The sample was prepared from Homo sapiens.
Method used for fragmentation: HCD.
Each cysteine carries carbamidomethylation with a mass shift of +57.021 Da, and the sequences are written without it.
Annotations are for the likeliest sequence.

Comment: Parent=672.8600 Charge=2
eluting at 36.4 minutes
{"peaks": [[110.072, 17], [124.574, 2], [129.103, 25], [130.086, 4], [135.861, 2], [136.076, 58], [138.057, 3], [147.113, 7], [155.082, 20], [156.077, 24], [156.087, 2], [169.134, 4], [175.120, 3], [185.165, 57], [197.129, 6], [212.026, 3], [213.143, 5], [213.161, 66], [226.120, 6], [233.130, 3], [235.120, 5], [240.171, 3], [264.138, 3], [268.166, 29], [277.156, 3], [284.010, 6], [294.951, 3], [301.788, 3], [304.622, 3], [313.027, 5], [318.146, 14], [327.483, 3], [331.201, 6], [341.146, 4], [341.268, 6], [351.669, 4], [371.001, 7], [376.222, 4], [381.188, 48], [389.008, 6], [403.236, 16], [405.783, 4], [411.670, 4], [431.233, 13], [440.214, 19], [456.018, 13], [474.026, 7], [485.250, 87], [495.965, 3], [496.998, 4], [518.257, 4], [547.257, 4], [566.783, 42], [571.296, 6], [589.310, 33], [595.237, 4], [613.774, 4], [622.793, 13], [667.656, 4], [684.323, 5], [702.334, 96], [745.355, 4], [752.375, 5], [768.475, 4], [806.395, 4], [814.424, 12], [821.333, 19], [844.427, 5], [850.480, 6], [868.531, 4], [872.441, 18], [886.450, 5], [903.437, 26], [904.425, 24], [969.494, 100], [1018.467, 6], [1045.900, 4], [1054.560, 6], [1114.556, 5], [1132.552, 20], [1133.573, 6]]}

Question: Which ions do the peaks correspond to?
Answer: y1 +H at 156.077, y3 +PQ at 381.188, y6 +PSH at 702.334, y6++ at 351.669, y8 +GL at 872.441, y9 +P at 969.494, y9++ at 485.250, y10 +Y at 1132.552, y10++ at 566.783, b2 +VI at 213.161, b3 +Y at 376.222, y6-H2O at 684.323, y10-H2O at 1114.556, a2 at 185.165, int. PG at 155.082, int. PQ at 226.120, int. HP at 235.120, int. PGL at 268.166, int. IY at 277.156, int. YPG at 318.146, int. IYPG at 431.233, int. PGLPSH at 589.310, H immonium at 110.072, Y immonium at 136.076, int. PG isotope at 156.087

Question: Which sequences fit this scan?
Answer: VIYPGLPSHPQH
Conf.: 0.99
Close rivals: none

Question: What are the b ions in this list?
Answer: b2 and b3.